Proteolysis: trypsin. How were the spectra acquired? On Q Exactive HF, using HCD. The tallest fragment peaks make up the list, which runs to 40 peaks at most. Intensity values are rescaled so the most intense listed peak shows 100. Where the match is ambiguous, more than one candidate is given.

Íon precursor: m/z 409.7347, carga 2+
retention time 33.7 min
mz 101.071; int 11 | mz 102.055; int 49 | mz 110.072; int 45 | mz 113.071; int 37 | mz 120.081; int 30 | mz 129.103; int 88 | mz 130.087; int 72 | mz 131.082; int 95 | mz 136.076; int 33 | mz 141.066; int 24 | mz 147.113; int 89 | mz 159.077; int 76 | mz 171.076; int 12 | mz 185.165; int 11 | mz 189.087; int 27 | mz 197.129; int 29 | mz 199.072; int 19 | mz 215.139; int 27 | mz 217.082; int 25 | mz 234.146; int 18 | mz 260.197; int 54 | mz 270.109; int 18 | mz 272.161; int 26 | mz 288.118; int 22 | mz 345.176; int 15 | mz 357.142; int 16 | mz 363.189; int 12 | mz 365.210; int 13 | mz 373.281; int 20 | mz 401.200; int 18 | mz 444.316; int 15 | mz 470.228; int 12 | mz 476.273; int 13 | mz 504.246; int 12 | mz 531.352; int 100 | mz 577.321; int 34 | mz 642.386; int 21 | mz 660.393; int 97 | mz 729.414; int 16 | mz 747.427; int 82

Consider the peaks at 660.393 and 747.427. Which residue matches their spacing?
The spacing of 87.034 matches serine (S), whose residue mass is 87.032.

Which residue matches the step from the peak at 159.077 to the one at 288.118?
Between the peaks lies a gap of 129.041, matching glutamate (E), for which the residue mass is 129.043.

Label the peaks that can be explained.
immonium E at 102.055 | y1-H2O at 129.103 | y1-NH3 at 130.087 | a2 at 131.082 | b2-H2O at 141.066 | y1 at 147.113 | b2 at 159.077 | internal SE-CO at 189.087 | internal SE-H2O at 199.072 | internal SE at 217.082 | y2 at 260.197 | b3-H2O at 270.109 | internal SAL at 272.161 | b3 at 288.118 | b4-H2O at 357.142 | y7-H2O++ at 365.210 | y3 at 373.281 | internal ESAL at 401.200 | y4 at 444.316 | y5 at 531.352 | y6-H2O at 642.386 | y6 at 660.393 | y7-H2O at 729.414 | y7 at 747.427

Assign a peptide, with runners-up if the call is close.
ASESALLK - secure